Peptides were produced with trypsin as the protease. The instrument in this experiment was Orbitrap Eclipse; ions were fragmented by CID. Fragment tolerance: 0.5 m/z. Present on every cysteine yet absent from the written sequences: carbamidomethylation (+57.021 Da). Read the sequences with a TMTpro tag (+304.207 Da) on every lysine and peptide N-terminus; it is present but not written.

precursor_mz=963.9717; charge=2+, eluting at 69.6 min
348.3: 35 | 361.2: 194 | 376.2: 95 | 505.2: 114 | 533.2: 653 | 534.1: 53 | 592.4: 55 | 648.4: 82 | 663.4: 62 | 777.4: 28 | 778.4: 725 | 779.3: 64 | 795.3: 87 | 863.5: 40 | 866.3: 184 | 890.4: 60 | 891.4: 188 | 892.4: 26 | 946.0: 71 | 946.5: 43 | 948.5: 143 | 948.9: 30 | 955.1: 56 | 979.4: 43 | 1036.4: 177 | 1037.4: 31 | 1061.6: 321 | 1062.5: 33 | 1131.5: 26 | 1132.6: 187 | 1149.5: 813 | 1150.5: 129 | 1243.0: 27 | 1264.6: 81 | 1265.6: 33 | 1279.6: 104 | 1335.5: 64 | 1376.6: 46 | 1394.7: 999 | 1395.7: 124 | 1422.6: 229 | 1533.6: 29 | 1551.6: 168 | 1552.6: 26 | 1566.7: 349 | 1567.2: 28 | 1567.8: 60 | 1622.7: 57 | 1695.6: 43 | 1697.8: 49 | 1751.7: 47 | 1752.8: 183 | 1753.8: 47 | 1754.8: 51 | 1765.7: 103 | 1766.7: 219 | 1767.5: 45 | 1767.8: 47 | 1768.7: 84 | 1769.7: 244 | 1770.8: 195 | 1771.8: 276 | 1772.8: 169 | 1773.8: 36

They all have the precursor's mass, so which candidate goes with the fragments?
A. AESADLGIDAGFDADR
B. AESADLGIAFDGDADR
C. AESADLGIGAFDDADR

Which one? B, AESADLGIAFDGDADR. Tally of matched b and y ions: 19 for A, 25 for B and 19 for C.

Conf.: very strong, 99%
Assignments: y3 361.2; y5 533.2; y6 648.4; y7 795.3; y8 866.3; y9 979.4; y10 1036.4; y11 1149.5; y12 1264.6; y13 1335.5; y14 1422.6; y15 1551.6; b1 376.2; b2 505.2; b3 592.4; b4 663.4; b5 778.4; b6 891.4; b7 948.5; b8 1061.6; b9 1132.6; b10 1279.6; b11 1394.7; b13 1566.7; b15 1752.8; y7-H2O 777.4; y11-H2O 1131.5; y15-H2O 1533.6; b11-H2O 1376.6; a1 348.3; a6 863.5; p-H2O^2 955.1; y5 M+1 534.1; b5 M+1 779.3; b6 M+1 892.4; y10 M+1 1037.4; b8 M+1 1062.5; y11 M+1 1150.5; y12 M+1 1265.6; b11 M+1 1395.7; y15 M+1 1552.6; b15 M+1 1753.8